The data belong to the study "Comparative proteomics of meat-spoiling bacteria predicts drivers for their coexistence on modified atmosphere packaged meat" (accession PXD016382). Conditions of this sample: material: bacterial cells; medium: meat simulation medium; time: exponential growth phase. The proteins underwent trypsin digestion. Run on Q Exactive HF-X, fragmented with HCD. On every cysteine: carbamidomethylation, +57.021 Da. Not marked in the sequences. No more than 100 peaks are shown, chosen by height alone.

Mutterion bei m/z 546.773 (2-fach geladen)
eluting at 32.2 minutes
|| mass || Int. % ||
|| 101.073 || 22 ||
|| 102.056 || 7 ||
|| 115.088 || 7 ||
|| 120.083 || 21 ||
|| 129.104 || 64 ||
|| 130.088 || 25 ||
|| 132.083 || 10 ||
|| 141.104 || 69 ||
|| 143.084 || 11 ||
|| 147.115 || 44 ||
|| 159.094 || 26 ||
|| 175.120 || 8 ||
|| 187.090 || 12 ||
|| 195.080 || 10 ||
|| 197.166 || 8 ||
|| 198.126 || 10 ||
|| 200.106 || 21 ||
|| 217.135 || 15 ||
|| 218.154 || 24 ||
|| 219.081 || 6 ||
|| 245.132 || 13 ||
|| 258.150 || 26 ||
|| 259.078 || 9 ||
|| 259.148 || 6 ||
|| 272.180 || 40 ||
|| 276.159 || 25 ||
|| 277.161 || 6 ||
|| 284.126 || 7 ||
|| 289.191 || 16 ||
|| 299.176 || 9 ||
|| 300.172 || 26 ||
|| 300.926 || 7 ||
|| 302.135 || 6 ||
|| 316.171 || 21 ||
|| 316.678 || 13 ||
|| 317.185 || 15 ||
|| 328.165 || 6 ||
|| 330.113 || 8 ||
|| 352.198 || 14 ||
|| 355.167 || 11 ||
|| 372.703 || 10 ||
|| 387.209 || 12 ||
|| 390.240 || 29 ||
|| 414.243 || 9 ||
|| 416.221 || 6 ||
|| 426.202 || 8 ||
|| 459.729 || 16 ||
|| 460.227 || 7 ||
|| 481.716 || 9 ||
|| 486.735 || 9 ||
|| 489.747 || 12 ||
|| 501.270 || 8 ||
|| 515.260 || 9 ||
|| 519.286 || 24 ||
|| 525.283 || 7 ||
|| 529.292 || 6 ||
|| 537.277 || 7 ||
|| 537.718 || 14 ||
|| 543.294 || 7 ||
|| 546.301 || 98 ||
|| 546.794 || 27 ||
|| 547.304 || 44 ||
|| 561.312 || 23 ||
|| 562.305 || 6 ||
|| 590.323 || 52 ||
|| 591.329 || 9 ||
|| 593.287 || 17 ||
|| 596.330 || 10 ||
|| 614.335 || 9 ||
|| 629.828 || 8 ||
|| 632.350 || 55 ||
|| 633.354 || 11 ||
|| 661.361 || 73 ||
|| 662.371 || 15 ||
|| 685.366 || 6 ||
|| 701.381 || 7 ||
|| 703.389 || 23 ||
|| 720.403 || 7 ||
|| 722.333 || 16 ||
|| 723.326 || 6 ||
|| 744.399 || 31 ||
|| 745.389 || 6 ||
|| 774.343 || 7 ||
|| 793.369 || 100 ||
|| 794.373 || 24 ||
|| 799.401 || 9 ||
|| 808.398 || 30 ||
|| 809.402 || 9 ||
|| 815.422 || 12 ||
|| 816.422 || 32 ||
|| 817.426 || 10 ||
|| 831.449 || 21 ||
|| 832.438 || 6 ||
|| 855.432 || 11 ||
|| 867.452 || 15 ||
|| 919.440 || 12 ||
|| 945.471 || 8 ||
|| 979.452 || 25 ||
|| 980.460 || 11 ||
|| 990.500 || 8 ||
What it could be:
1. IWAESTEEK, 0.99
Chemical formula: C48H73N11O18
Matched intensity: 27%
Protein match: histidine kinase (walK, A0A1D2K437)
Location: 589-597
Annotation: y1 (147.12), y2 (276.16), y5 (593.29), y6 (722.33), y7 (793.37), y8 (979.45), b2 (300.17), y1-H2O (129.10), y1-NH3 (130.09), y2-H2O (258.15), y8-NH3^2 (481.72), a2 (272.18), E immonium (102.06), W immonium (159.09), y2 isotope (277.16), y7 isotope (794.37), y8 isotope (980.46)